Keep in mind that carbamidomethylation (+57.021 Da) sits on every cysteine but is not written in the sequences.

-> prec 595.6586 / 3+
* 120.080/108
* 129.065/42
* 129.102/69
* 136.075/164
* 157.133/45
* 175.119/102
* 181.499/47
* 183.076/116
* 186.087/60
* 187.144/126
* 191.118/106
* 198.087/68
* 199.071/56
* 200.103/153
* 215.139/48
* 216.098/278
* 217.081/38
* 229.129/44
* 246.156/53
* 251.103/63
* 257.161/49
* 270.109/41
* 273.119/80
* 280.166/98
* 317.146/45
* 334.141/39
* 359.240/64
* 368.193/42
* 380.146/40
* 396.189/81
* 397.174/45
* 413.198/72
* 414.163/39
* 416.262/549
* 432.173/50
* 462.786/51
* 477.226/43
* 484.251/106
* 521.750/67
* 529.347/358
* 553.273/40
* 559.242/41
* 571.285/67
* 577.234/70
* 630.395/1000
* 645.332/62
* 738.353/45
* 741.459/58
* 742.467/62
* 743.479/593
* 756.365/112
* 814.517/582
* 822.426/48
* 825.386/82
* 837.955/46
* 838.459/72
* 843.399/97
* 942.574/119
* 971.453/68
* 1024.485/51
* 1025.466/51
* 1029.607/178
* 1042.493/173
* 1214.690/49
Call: AQGGGLSGQSQAITLGIAR
Est. probability: 0.99
Not ruled out: none in contention
PTMs: none
Elemental formula: C74H129N25O26
Cleavages seen: 13 of 18
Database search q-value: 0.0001
Species: Pisum sativum
Fragment matches: 175.119 (y1+), 183.076 (b2-NH3+), 186.087 (QG internal), 187.144 (IT-CO internal), 198.087 (QS-H2O internal), 200.103 (b2+), 215.139 (IT internal), 216.098 (QS internal), 229.129 (a3+), 246.156 (y2+), 273.119 (SGQ internal), 359.240 (y3+), 416.262 (y4+), 462.786 (y9-H2O++), 484.251 (b6+), 529.347 (y5+), 553.273 (b7-H2O+), 571.285 (b7+), 630.395 (y6+), 738.353 (b9-H2O+), 743.479 (y7+), 756.365 (b9+), 814.517 (y8+), 825.386 (b10-H2O+), 843.399 (b10+), 942.574 (y9+), 971.453 (b11+), 1024.485 (b12-H2O+), 1025.466 (b12-NH3+), 1029.607 (y10+), 1042.493 (b12+), 1214.690 (y12+)

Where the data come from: Species: Lathyrus oleraceus. The study asks how lipids move from the chloroplast envelope to the thylakoid membrane, testing for direct membrane contacts. Pea chloroplast membranes were split into inner envelope and thylakoid fractions and then separated on continuous sucrose gradients. Serial gradient fractions were profiled by proteomics to find proteins enriched in an intermediate-density membrane population. Sample conditions: material: chloroplast membrane fraction; extract: sucrose gradient membrane fraction, in-gel tryptic digest. Proteolytic enzyme: trypsin. Measurements were performed with Orbitrap Eclipse as the instrument.